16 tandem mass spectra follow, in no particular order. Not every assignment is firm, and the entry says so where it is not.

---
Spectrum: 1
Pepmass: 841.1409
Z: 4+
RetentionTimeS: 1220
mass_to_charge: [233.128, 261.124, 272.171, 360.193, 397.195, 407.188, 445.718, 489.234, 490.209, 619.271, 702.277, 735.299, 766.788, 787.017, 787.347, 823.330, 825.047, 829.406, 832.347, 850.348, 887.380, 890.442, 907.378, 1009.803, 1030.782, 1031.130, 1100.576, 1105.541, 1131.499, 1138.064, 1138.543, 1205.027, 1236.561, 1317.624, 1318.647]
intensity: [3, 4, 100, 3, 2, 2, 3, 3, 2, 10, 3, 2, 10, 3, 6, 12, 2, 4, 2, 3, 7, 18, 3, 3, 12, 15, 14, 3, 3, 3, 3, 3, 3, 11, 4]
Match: DRW(+31.99)M(+15.99)NVGHEDDELKPYVEPLPDYKDPR, 0.35; alternatively another sequence or form, 0.65
Assignments: y2 at 272.171, y6^2+ at 397.195, y7 at 890.442, y7^2+ at 445.718, y9 at 1100.576, b3 at 490.209, b6 at 850.348, b7 at 907.378, b11^2+ at 702.277, b12^2+ at 766.788, b13^2+ at 823.330, b14^2+ at 887.380, b18^2+ at 1131.499, b19^3+ at 787.017, b20^2+ at 1236.561, b25^3+ at 1030.782, b6-H2O at 832.347, int PY-CO at 233.128, int PY at 261.124, int PYV at 360.193, int PYVE at 489.234, int PDYKD at 619.271, b19^3+ M+1 at 787.347

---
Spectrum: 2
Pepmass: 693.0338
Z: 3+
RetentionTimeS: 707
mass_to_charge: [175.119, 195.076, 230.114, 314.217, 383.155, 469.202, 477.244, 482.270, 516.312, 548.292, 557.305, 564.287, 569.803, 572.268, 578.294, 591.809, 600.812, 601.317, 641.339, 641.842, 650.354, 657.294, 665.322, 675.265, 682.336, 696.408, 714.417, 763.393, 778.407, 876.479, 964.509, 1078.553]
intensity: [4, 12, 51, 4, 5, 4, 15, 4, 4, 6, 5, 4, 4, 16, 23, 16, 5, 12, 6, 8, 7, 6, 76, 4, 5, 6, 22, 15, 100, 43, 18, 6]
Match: (+57.02)-KKTTPTPSTNSVLSTSTNR, 0.50; alternatively K(+57.02)KTTPTPSTNSVLSTSTNR, 0.15; alternatively KK(+57.02)TTPTPSTNSVLSTSTNR, 0.10; alternatively another sequence or form, 0.25
Assignments (best match): y1 at 175.119, y4 at 477.244, y5 at 578.294, y6 at 665.322, y7 at 778.407, y9 at 964.509, y10 at 1078.553, y13^2+ at 682.336, b2 at 314.217, b4 at 516.312, b6 at 714.417, b10^2+ at 557.305, b11^2+ at 600.812, b12^2+ at 650.354, b6-H2O at 696.408, b10-H2O^2+ at 548.292, b11-H2O^2+ at 591.809, b12-H2O^2+ at 641.339, b12-NH3^2+ at 641.842

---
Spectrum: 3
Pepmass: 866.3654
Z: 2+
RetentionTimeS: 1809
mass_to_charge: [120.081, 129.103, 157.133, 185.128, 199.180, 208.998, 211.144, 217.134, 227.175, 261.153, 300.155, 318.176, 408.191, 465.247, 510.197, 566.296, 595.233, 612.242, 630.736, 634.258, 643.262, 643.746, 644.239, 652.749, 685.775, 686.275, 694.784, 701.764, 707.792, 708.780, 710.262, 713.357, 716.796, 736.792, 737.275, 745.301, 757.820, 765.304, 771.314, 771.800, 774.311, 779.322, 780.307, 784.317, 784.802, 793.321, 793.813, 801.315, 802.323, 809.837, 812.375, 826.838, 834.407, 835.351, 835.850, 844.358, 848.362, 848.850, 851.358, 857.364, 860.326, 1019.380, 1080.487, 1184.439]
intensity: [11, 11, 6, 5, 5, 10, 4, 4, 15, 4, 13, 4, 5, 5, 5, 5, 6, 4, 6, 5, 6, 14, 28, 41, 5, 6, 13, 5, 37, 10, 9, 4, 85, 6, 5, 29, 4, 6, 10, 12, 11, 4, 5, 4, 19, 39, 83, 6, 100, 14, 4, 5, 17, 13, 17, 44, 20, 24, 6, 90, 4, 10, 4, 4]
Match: IADFGFSNEFTFGNK with a calcium ion in place of two protons (+37.947 Da) (unlocalised), 0.90
Protein match: Serine/threonine-protein kinase MARK2 (MARK2, Q7KZI7)
Assignments: y2 at 261.153, y3 at 318.176, y4 at 465.247, y5 at 566.296, y6 at 713.357, y11^2+ at 643.262, y12^2+ at 716.796, y13^2+ at 774.311, y14^2+ at 809.837, b2 at 185.128, b3 at 300.155, b9 at 1019.380, y1-H2O at 129.103, y11-H2O^2+ at 634.258, y12-H2O^2+ at 707.792, y13-H2O^2+ at 765.304, y14-NH3^2+ at 801.315, b8-NH3 at 835.351, a2 at 157.133, precursor-H2O^2+ at 857.364, F immonium at 120.081

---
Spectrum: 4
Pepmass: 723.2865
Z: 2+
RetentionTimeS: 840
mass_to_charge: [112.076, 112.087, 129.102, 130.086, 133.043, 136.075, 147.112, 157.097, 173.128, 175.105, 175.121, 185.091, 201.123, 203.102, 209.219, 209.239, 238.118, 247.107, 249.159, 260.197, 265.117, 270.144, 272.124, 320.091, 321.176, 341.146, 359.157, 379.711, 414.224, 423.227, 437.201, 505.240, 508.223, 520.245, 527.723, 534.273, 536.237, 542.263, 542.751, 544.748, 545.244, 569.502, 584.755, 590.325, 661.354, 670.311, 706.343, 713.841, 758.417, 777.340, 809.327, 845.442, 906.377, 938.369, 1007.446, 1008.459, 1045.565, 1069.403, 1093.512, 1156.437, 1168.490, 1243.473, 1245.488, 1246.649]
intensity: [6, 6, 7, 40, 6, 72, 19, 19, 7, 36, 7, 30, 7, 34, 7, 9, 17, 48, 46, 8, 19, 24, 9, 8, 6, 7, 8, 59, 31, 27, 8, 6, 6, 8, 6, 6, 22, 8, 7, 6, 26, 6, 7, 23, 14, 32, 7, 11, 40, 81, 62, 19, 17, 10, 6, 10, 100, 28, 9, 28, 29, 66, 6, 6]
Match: TTSSM(+31.99)EPNEMMR, 0.80; alternatively TTSSMEPNEM(+31.99)MR, 0.05; alternatively another sequence or form, 0.15
Protein match: Serine/threonine-protein kinase MARK2 (MARK2, Q7KZI7)
Assignments (best match): y1 at 175.121, y3 at 437.201, y6 at 777.340, y7 at 906.377, y8 at 1069.403, y9 at 1156.437, y10 at 1243.473, b2 at 203.102, b2-H2O at 185.091, b3-H2O at 272.124, b4-H2O at 359.157, a2 at 175.105, int EPN at 341.146, R-NH3 immonium at 112.087

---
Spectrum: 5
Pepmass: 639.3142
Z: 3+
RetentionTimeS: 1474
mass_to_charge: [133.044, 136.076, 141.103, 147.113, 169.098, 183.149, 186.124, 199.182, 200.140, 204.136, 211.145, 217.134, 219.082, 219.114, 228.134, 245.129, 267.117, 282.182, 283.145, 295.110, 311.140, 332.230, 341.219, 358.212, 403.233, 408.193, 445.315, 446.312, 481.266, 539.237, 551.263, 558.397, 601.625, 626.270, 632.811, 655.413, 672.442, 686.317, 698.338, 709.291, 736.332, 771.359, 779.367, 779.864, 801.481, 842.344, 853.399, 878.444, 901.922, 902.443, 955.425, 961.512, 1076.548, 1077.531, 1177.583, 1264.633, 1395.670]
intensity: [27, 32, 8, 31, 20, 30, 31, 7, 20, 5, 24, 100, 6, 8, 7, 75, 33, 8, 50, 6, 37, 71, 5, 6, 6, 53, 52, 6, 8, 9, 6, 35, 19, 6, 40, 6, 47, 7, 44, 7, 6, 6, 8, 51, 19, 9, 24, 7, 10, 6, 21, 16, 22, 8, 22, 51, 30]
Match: IPFYMSTDC(+57.02)ENLLK(+57.02)K, 0.45; alternatively IPFYMSTDC(+57.02)ENLLKK(+57.02), 0.30; alternatively another sequence or form, 0.25
Assignments (best match): y1 at 147.113, y2 at 332.230, y3 at 445.315, y4 at 558.397, y5 at 672.442, y6 at 801.481, y7 at 961.512, y7^2+ at 481.266, y8 at 1076.548, y9 at 1177.583, y10 at 1264.633, y10^2+ at 632.811, y11 at 1395.670, y11^2+ at 698.338, y12^2+ at 779.864, y13^2+ at 853.399, y14^2+ at 901.922, y14^3+ at 601.625, b2 at 211.145, b3 at 358.212, b8 at 955.425, y5-NH3 at 655.413, y12-NH3^2+ at 771.359, a2 at 183.149, int NL-CO at 200.140, int PF-CO at 217.134, int MS at 219.082, int NL at 228.134, int PF at 245.129, int YM-CO at 267.117, int FY-CO at 283.145, int YM at 295.110, int FY at 311.140, int NLL at 341.219, int PFY at 408.193, int PFYM at 539.237, int PFYMS at 626.270, C(cam) immonium at 133.044, Y immonium at 136.076

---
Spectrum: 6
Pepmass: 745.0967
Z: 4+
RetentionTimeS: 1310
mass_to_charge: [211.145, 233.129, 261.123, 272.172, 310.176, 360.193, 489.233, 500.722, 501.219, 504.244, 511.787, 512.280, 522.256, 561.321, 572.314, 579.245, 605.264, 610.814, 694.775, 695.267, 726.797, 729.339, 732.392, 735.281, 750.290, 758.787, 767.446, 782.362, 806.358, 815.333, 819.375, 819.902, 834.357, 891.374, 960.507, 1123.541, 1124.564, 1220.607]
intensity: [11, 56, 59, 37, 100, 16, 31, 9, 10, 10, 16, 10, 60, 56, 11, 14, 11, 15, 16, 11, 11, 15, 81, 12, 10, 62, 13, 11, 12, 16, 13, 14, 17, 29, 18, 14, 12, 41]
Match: DRW(+31.99)MNVGHEDDELKPYVEPLPDYK, 0.25; alternatively DRWM(+31.99)NVGHEDDELKPYVEPLPDYK, 0.15; alternatively another sequence or form, 0.60
Assignments (best match): y2 at 310.176, y4 at 522.256, y6 at 732.392, y8 at 960.507, y10 at 1220.607, y10^2+ at 610.814, b5 at 735.281, b6 at 834.357, b7 at 891.374, b9^2+ at 579.245, b12^2+ at 758.787, b13^2+ at 815.333, b20^3+ at 819.375, y4-H2O at 504.244, b12-NH3^2+ at 750.290, a6 at 806.358, int PL at 211.145, int PY-CO at 233.129, int PY at 261.123, int PYV at 360.193, int PYVE at 489.233

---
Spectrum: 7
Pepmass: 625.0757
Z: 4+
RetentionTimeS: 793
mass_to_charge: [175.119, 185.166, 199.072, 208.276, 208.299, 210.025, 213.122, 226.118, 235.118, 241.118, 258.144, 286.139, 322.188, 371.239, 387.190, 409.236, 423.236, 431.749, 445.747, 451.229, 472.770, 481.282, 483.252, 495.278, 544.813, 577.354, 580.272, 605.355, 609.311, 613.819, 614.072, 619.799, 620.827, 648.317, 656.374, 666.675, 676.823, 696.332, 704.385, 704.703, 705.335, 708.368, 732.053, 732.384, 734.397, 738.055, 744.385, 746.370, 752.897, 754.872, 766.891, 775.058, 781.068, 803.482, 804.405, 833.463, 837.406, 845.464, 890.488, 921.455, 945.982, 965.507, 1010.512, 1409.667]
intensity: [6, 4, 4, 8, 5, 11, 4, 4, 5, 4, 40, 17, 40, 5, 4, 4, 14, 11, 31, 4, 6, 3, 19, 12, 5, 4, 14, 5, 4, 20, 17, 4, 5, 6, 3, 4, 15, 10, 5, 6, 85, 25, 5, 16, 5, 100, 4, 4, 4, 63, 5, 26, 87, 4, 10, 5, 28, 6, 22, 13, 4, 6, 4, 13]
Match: not identified

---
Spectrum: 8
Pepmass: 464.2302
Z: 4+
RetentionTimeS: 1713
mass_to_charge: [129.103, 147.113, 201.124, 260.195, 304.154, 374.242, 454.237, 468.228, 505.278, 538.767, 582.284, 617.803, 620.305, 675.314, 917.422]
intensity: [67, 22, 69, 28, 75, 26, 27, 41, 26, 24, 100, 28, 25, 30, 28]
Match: DLKAENLLLDADMNIK with a calcium ion in place of two protons (+37.947 Da) (unlocalised), 0.40; alternatively another sequence or form, 0.60
Assignments: y1 at 147.113, y2 at 260.195, y3 at 374.242, y4 at 505.278, y5 at 620.305, b8^2+ at 468.228, b10^2+ at 582.284, b11^2+ at 617.803, b12^2+ at 675.314, y1-H2O at 129.103

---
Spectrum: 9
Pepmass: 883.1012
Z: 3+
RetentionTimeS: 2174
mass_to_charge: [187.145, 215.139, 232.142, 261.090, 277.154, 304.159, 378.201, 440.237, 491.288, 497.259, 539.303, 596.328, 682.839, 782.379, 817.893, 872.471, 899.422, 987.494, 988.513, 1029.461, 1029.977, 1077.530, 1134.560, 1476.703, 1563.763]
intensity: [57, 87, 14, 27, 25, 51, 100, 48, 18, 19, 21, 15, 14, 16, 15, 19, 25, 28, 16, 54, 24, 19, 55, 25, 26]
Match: TLYLVMEYASGGEVFDYLVAH(+57.02)GR, 0.65; alternatively another sequence or form, 0.35
Assignments: y2 at 232.142, y4 at 497.259, y5 at 596.328, y7 at 872.471, y8 at 987.494, y9 at 1134.560, y13 at 1476.703, y14 at 1563.763, y14^2+ at 782.379, y15^2+ at 817.893, y16^2+ at 899.422, y18^2+ at 1029.461, b2 at 215.139, b3 at 378.201, b4 at 491.288, a2 at 187.145, int ME at 261.090, int LY at 277.154

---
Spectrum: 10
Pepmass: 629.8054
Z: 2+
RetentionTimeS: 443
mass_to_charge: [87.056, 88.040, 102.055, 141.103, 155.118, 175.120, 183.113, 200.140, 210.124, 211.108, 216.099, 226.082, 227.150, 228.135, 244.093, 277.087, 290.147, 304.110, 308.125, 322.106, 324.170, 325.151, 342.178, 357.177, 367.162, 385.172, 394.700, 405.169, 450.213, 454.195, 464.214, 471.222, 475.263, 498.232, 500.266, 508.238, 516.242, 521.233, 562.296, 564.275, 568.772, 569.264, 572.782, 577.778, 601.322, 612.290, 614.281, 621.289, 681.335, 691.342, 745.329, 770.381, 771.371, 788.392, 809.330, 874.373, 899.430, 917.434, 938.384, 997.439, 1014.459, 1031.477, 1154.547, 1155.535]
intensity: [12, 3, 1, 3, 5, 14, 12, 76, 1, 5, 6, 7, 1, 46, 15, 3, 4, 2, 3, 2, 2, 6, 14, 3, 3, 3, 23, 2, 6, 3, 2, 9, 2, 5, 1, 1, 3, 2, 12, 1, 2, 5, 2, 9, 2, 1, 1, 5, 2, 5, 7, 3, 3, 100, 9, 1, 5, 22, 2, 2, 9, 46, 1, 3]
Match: NLNEPESK(+57.02)DR, 0.70; alternatively another sequence or form, 0.30
Assignments: y1 at 175.120, y2 at 290.147, y3 at 475.263, y4 at 562.296, y5 at 691.342, y6 at 788.392, y6^2+ at 394.700, y7 at 917.434, y8 at 1031.477, y8^2+ at 516.242, y9^2+ at 572.782, b2 at 228.135, b3 at 342.178, b4 at 471.222, y6-H2O at 770.381, y6-NH3 at 771.371, y7-H2O at 899.430, y7-H2O^2+ at 450.213, y8-NH3 at 1014.459, y9-NH3^2+ at 564.275, b2-H2O at 210.124, b2-NH3 at 211.108, b3-H2O at 324.170, b3-NH3 at 325.151, b4-NH3 at 454.195, a1 at 87.056, a2 at 200.140, precursor-NH3^2+ at 621.289, int NE-CO at 216.099, int NE-H2O at 226.082, int NE at 244.093, int LNE at 357.177, int PESK(+57.02)D at 614.281, D immonium at 88.040, E immonium at 102.055

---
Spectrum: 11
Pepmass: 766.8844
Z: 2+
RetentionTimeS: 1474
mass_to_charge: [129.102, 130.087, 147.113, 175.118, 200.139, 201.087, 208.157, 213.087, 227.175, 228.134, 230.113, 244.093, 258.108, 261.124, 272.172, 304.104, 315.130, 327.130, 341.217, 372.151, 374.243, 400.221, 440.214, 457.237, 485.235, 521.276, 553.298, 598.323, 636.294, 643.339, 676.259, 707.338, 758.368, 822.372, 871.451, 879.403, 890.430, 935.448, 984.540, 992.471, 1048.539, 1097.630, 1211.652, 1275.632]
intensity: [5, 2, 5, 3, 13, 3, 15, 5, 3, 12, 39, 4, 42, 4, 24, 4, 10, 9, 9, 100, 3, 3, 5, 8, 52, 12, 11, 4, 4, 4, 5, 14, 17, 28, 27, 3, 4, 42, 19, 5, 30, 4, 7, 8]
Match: (+57.02)-AENLLLDADM(+15.99)NIK, 0.65; alternatively AE(+57.02)NLLLDADM(+15.99)NIK, 0.10; alternatively another sequence or form, 0.25
Assignments (best match): y1 at 147.113, y3 at 374.243, y4 at 521.276, y5 at 636.294, y6 at 707.338, y7 at 822.372, y8 at 935.448, y9 at 1048.539, b2 at 258.108, b3 at 372.151, b4 at 485.235, b5 at 598.323, y1-H2O at 129.102, y1-NH3 at 130.087, y6-CH4SO at 643.339, y8-CH4SO at 871.451, y9-CH4SO at 984.540, a2 at 230.113, a4 at 457.237, precursor-NH3^2+ at 758.368, int NL-CO at 200.139, int LL at 227.175, int NL at 228.134, int EN at 244.093, int NLL at 341.217

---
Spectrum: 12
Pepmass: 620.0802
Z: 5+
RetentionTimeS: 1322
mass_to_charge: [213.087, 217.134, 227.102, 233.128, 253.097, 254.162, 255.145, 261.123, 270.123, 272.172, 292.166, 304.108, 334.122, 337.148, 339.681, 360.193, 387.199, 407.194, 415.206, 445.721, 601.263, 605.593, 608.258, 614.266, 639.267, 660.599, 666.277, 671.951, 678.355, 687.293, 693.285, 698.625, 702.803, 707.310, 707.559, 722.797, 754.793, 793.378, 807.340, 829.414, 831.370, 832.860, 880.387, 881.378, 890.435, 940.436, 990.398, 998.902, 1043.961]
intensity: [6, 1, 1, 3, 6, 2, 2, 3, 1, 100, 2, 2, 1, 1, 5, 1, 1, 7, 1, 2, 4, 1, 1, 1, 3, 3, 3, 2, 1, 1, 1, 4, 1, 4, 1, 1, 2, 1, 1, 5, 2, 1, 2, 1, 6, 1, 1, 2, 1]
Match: WM(+15.99)NVGHEDDELKPYVEPLPDYKDPR with a calcium ion in place of two protons (+37.947 Da) (unlocalised), 0.40; alternatively another sequence or form, 0.60
Assignments: y2 at 272.172, y3 at 387.199, y5 at 678.355, y5^2+ at 339.681, y6 at 793.378, y7 at 890.435, y7^2+ at 445.721, b2 at 334.122, b12^2+ at 754.793, b16^2+ at 998.902, b16^3+ at 666.277, b17^3+ at 698.625, y2-H2O at 254.162, y2-NH3 at 255.145, b2-CH4SO at 270.123, b16-NH3^2+ at 990.398, int PD at 213.087, int EP at 227.102, int PY-CO at 233.128, int PY at 261.123, int YK at 292.166, int PYV at 360.193, int DYK at 407.194

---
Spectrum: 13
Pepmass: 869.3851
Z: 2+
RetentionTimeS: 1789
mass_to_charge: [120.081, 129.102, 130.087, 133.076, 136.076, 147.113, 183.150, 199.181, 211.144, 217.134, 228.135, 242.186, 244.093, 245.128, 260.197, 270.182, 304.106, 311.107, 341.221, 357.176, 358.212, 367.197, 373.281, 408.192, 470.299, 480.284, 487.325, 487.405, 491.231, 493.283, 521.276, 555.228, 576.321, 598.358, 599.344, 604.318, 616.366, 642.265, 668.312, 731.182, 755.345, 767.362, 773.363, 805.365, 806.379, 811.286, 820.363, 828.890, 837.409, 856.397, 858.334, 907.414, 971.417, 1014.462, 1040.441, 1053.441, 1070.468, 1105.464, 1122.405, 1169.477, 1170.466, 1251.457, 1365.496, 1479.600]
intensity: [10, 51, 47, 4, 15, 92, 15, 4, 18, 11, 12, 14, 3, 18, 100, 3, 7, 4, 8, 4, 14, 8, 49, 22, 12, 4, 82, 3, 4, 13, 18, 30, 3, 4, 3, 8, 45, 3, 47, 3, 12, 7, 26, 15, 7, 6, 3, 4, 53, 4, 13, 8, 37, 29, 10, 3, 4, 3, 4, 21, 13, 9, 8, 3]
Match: IPFYM(+15.99)STDC(+47.98)ENLLK, 0.70; alternatively PIFYM(+15.99)STDC(+47.98)ENLLK, 0.20
Assignments (best match): y1 at 147.113, y2 at 260.197, y3 at 373.281, y4 at 487.325, y5 at 616.366, y6 at 767.362, y9 at 1070.468, b2 at 211.144, b3 at 358.212, b4 at 521.276, b5 at 668.312, b6 at 755.345, b7 at 856.397, b8 at 971.417, b9 at 1122.405, b10 at 1251.457, b11 at 1365.496, y1-H2O at 129.102, y1-NH3 at 130.087, y2-H2O at 242.186, y4-NH3 at 470.299, y5-H2O at 598.358, y5-NH3 at 599.344, y9-NH3 at 1053.441, b5-CH4SO at 604.318, b8-CH4SO at 907.414, a2 at 183.150, a4 at 493.283, int PF-CO at 217.134, int NL at 228.135, int EN at 244.093, int PF at 245.128, int YM(+15.99) at 311.107, int NLL at 341.221, int ENL at 357.176, int PFY at 408.192, int PFYM(+15.99) at 555.228, F immonium at 120.081, Y immonium at 136.076

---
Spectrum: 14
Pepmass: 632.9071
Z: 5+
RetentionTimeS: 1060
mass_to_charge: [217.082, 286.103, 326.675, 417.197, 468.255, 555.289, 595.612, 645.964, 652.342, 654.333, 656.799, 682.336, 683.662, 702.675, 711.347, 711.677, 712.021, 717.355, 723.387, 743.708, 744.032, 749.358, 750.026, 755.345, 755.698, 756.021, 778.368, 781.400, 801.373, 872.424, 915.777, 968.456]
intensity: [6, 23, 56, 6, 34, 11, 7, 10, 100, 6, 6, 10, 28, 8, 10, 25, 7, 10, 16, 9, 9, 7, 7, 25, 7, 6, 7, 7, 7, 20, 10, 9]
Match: no reliable match

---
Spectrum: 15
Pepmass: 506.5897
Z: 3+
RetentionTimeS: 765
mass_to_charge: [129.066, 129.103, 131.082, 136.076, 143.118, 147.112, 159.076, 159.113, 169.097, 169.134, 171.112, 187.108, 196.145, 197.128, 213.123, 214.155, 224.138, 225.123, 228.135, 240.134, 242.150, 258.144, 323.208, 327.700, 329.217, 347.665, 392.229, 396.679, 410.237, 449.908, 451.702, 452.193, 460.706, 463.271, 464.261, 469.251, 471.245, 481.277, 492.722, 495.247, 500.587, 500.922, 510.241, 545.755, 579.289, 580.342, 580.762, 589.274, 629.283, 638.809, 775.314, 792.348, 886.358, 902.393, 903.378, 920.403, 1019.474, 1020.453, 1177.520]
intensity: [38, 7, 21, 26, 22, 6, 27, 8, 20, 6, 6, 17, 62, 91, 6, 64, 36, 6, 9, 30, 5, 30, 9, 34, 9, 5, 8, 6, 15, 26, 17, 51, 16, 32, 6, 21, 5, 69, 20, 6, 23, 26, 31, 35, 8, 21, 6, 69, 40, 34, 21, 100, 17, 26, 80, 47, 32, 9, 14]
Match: QIVSAVQYC(+57.02)H(+57.02)QK, 0.75; alternatively another sequence or form, 0.25
Assignments: y1 at 147.112, y3 at 469.251, y4 at 629.283, y5 at 792.348, y5^2+ at 396.679, y6 at 920.403, y6^2+ at 460.706, y7 at 1019.474, y7^2+ at 510.241, y8^2+ at 545.755, y9^2+ at 589.274, y10^2+ at 638.809, b2 at 242.150, y1-H2O at 129.103, y2-NH3 at 258.144, y5-NH3 at 775.314, y6-NH3 at 903.378, y6-NH3^2+ at 452.193, y9-NH3^2+ at 580.762, b2-H2O at 224.138, b2-NH3 at 225.123, b3-H2O at 323.208, b4-H2O at 410.237, b5-H2O at 481.277, b6-H2O at 580.342, a2 at 214.155, precursor-H2O^3+ at 500.587, int SA-CO at 131.082, int AV-CO at 143.118, int SA at 159.076, int VS-CO at 159.113, int VS-H2O at 169.097, int AV at 171.112, int VS at 187.108, int VQ at 228.135, Y immonium at 136.076, precursor-H2O^3+ M+1 at 500.922

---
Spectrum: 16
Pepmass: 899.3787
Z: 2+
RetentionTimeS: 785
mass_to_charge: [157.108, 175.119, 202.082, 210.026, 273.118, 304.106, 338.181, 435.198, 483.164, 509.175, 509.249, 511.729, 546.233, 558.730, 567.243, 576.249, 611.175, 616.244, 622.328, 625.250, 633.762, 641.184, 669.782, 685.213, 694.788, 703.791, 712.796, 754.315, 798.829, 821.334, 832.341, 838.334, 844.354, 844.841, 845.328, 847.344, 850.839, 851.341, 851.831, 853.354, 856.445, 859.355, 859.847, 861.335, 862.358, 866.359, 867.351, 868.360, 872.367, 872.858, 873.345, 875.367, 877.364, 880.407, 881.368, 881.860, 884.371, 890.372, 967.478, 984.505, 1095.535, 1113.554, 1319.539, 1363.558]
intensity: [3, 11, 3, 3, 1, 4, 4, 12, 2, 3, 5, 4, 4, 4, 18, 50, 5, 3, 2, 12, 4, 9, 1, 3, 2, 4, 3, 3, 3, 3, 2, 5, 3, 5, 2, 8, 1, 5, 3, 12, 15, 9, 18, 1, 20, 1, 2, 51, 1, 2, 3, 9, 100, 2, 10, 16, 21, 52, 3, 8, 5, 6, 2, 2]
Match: NSATSADEQPHIGNYR plus a calcium ion in place of two protons (+37.947 Da), site not determined, 0.90
Protein match: Serine/threonine-protein kinase MARK2 (MARK2, Q7KZI7)
Assignments: y1 at 175.119, y2 at 338.181, y4 at 509.249, y5 at 622.328, y7 at 856.445, y8 at 984.505, y9 at 1113.554, y10^2+ at 633.762, y12^2+ at 712.796, y14^2+ at 798.829, b2 at 202.082, b3 at 273.118, b7 at 685.213, y1-H2O at 157.108, y3-NH3 at 435.198, y8-NH3 at 967.478, y9-H2O at 1095.535, y10-NH3^2+ at 625.250, y11-H2O at 1319.539, y12-H2O^2+ at 703.791, y13-H2O^2+ at 754.315, precursor-H2O^2+ at 890.372

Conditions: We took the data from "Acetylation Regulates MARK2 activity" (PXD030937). Sample organism: Homo sapiens. Sample details: strain: 293A; material: immunopurified MARK2 gel band from transfected cells; genotype: MARK2-K82R (kinase inactive) overexpression. Cleavage enzyme: trypsin. Tandem mass spectra were obtained on Q Exactive HF by means of HCD fragmentation.